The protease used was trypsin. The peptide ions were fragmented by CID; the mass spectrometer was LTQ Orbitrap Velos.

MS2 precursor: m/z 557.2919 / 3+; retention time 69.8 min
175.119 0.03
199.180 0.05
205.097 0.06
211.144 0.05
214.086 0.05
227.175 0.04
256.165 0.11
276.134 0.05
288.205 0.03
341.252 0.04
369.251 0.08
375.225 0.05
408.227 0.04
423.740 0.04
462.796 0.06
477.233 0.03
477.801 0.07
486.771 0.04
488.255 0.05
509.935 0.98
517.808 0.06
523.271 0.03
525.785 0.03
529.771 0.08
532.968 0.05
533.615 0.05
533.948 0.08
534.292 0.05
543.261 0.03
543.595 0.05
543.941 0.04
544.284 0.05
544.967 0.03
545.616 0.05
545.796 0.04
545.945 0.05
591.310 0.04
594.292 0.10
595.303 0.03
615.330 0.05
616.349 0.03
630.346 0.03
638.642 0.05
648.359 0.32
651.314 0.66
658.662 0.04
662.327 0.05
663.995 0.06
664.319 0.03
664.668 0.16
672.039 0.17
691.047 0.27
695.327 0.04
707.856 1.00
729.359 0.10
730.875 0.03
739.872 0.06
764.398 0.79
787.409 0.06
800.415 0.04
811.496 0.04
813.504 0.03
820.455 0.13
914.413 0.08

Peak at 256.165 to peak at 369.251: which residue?
They sit 113.086 apart, and that matches leucine or isoleucine (L/I) (residue mass 113.084).

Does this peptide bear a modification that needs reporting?
No, nothing to report.

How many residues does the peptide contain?
14 residues in total.

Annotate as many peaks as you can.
{"175.119": "y1", "288.205": "y2", "408.227": "y6^2", "529.771": "y8^2", "594.292": "y9^2", "651.314": "y10^2", "707.856": "y11^2", "764.398": "y12^2", "509.935": "y12^3", "533.615": "y13^3", "256.165": "b3", "369.251": "b4", "595.303": "b6-NH3", "739.872": "b13-NH3^2", "341.252": "a4", "199.180": "internal II-CO", "227.175": "internal II", "533.948": "y13^3 13C"}

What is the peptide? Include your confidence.
  AAIINEQDLYNHLR (confidence 99%)